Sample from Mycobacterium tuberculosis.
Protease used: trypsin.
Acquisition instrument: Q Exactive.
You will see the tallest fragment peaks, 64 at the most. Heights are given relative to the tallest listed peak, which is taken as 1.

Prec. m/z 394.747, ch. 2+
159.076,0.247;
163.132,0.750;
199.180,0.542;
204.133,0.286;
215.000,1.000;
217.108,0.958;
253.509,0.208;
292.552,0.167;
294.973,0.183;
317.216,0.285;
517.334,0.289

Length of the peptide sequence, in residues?
The peptide is 8 residues long.

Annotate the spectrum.
* 204.133 = y2 +GK
* 317.216 = y3 +L
* 517.334 = y5 +SL
* 159.076 = b2 +SA

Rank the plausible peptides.
SALSLLGK (prob. 99%)

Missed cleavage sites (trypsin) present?
No, none.

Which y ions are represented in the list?
y2, y3 and y5.